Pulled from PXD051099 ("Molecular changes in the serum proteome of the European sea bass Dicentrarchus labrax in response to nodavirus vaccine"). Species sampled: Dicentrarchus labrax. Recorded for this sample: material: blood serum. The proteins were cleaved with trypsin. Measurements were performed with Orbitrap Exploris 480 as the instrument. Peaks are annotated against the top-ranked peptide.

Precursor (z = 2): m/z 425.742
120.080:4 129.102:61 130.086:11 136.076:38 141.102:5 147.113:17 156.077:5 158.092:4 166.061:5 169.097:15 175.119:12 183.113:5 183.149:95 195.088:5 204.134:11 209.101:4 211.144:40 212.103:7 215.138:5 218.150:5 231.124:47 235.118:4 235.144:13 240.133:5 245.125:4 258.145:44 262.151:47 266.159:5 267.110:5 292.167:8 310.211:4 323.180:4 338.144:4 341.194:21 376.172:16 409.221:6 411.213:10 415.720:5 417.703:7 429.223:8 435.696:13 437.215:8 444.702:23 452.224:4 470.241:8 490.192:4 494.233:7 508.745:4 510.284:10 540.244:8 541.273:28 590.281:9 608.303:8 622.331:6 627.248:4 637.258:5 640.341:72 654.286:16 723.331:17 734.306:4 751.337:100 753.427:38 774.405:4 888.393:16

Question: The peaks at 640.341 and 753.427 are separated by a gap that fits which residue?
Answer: Gap: 113.086 | Match: leucine or isoleucine (L/I) | Residue mass: 113.084

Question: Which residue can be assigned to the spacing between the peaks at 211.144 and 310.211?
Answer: The residue matching the gap of 99.067 is valine (V), residue mass 99.068.

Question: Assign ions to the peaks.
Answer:
m/z 147.113: y1
m/z 204.134: y2
m/z 341.194: y3
m/z 541.273: y5
m/z 640.341: y6
m/z 753.427: y7
m/z 211.144: b2
m/z 310.211: b3
m/z 129.102: y1-H2O
m/z 130.086: y1-NH3
m/z 452.224: y4-H2O
m/z 622.331: y6-H2O
m/z 183.149: a2
m/z 338.144: int(AEH)
m/z 437.215: int(VAEH)

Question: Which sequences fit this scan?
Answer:
1. PLVAEHGK: 99%

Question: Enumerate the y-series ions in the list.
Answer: y1, y2, y3, y5, y6 and y7.

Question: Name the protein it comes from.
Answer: Ba1 globin, like (hbba1, A0A8C4DPK7), residues 59 to 66 (other genes whose proteins hold it: 1).

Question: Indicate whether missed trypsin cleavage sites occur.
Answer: Count: 0.

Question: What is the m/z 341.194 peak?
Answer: The peak at m/z 341.194 comes from y3, that is, the last 3 residues (HGK), charge 1+.